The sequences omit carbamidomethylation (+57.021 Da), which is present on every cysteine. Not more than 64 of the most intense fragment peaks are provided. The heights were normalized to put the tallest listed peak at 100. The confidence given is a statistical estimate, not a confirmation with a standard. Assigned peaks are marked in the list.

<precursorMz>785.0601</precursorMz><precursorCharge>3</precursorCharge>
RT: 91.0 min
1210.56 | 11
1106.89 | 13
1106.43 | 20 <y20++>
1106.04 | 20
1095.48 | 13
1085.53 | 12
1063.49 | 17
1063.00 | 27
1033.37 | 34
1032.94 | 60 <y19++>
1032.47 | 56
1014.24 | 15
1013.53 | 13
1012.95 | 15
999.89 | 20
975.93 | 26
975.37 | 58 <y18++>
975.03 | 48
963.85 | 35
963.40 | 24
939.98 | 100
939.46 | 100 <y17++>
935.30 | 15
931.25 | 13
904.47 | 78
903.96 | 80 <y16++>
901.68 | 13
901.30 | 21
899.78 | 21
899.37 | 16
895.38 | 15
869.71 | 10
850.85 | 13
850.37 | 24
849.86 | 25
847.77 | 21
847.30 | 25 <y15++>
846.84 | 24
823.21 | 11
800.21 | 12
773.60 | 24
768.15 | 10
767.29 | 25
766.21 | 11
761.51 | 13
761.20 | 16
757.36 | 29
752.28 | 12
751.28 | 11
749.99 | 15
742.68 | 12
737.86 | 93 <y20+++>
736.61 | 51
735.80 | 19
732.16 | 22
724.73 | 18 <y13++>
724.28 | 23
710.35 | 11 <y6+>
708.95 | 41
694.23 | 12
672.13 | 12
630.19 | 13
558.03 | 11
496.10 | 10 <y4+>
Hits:
  AAFDAANNMTDLSHALTILAHR, probability 90%
Mods: none | Error: -2.5 ppm | Matched intensity: 28% | Bond coverage: 9 of 21 | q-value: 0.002 | Measured neutral mass: 2352.158 Da

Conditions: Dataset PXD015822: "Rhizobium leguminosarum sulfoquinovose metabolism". Origin (species): Rhizobium cf. leguminosarum. Recorded for this sample: material: whole cell lysate; treatment: sulfoquinovose. The digesting enzyme was trypsin. Acquired on LTQ Orbitrap Elite with CID. Fragment masses are of low resolution, good to about 0.5 m/z.